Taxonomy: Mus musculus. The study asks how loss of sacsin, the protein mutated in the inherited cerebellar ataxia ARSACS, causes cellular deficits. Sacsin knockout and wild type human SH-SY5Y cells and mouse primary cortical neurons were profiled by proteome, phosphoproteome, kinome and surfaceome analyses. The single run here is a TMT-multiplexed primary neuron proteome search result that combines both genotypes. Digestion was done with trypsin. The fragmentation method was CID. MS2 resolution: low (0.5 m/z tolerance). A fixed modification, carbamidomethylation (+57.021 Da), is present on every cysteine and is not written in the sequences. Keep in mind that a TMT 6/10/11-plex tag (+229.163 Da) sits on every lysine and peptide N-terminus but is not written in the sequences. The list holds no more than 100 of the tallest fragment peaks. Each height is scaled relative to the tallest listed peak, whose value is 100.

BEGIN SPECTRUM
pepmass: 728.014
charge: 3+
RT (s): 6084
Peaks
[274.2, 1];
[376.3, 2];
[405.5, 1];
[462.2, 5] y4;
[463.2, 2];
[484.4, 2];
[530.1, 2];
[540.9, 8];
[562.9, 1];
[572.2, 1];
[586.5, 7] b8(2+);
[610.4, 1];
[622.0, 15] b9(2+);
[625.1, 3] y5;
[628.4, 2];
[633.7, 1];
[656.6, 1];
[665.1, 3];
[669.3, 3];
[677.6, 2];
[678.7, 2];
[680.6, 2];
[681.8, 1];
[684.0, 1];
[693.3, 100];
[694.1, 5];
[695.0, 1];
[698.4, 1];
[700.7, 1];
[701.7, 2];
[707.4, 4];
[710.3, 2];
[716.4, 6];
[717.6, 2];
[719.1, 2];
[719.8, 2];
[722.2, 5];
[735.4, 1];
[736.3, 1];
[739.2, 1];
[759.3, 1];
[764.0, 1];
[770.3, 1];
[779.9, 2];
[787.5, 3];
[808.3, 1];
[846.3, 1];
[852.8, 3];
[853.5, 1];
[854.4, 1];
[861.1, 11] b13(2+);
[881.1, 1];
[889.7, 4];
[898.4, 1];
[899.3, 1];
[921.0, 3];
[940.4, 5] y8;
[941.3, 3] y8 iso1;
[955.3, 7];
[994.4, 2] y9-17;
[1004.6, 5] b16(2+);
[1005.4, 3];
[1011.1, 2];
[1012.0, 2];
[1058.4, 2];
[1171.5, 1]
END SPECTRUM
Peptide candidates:
1. DAGVYYCLASNNYGMVR, highly likely, 90%
Modified residues: only the fixed ones | Share of listed intensity explained: 20% | Bond coverage: 5 of 16 | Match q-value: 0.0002 | From protein: Contactin-1 (Cntn1, P12960) | Protein's organism: Mus musculus